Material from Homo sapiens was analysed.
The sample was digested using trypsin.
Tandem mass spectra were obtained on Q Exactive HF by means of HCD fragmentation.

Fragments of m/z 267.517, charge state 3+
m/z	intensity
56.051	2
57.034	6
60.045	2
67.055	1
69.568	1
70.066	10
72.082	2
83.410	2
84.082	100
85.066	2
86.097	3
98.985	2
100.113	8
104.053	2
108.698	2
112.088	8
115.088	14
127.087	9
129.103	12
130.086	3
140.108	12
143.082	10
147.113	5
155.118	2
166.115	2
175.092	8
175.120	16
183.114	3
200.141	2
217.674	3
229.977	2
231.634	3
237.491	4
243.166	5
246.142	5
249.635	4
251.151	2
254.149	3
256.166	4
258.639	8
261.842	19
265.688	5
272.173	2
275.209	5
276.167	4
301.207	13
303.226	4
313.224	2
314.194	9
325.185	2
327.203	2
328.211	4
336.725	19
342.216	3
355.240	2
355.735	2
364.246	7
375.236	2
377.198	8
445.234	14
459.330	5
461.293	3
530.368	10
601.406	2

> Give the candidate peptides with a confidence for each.
KAAVGVKK
Reliability: very likely, 95%
Alternatives: none in contention

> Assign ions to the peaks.
ion	m/z
immonium V	72.08
immonium K-NH3	84.08
b3-H2O^2	127.09
y1-H2O	129.10
y1-NH3	130.09
y1	147.11
b2-NH3	183.11
b2	200.14
b3-NH3	254.15
int. VGV	256.17
precursor-NH3^3	261.84
y5^2	265.69
y2	275.21
y6^2	301.21
int. AVGV	327.20
y7-NH3^2	328.21
y7^2	336.73
y5	530.37
y6	601.41

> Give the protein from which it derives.
Large ribosomal subunit protein uL4 (RPL4, P36578), residues 384 to 391.